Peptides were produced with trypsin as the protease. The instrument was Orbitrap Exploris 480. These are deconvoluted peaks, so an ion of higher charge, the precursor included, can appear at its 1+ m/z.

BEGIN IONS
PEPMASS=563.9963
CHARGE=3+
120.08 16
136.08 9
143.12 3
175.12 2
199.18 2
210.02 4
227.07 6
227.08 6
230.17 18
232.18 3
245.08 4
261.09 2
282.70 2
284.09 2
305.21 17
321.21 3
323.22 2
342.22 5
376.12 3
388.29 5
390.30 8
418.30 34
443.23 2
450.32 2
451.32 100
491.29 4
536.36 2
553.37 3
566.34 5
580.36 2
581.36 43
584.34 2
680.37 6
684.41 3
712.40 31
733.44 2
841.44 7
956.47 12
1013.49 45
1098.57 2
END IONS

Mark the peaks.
{"y1+ +K[TMTpro]": 451.32, "y2++ +I": 282.70, "b1+ +[TMTpro]-I": 418.30, "b2+ +Y": 581.36, "b3+ +M": 712.40, "b4+ +E": 841.44, "b5+ +D": 956.47, "b6+ +G": 1013.49, "a1+": 390.30, "a2+": 553.37, "a3+": 684.41, "int(ED-H2O)": 227.07, "int(ED)": 245.08, "int(ME)": 261.09, "int(MED)": 376.12, "imm(Y)": 136.08, "intact tag": 305.21}

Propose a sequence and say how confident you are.
- [TMTpro]-IYMEDGLIK[TMTpro]	0.99

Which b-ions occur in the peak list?
b1, b2, b3, b4, b5 and b6.

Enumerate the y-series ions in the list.
y1 and y2.